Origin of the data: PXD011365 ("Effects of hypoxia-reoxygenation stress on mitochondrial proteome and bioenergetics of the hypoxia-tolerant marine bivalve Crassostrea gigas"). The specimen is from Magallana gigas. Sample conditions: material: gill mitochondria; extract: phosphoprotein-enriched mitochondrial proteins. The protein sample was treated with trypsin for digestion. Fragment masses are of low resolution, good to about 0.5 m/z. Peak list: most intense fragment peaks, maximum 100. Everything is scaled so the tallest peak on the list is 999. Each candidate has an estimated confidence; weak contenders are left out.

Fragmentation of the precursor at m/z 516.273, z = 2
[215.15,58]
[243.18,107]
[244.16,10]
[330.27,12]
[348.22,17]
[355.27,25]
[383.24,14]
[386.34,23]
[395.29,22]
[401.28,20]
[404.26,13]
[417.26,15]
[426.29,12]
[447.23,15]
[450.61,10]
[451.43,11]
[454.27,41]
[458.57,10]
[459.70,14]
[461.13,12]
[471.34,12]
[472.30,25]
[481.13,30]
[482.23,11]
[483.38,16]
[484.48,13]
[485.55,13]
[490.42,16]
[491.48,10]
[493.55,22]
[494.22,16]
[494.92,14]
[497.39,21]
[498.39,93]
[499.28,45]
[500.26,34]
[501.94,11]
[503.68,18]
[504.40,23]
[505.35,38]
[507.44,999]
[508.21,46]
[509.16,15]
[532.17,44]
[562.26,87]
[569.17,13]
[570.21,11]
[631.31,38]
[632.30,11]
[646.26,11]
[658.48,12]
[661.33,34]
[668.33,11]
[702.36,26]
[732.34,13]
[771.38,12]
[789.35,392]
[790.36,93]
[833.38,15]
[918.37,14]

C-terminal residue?
Lysine, symbol K.

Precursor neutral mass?
1030.531 Da, which is the difference m/z − 1.00728 multiplied by 2.

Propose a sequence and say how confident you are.
IESAVQEGAK
How sure: very strong
Alternative assignments: none close

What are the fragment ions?
215.15 = a2, 243.18 = b2, 395.29 = y8(2+), 472.30 = a5, 500.26 = b5, 507.44 = precursor-H2O(2+), 532.17 = y5, 631.31 = y6, 632.30 = y6 iso1, 702.36 = y7, 789.35 = y8, 790.36 = y8 iso1

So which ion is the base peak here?
The peak at m/z 507.44 is precursor-H2O(2+): the whole peptide after loss of water.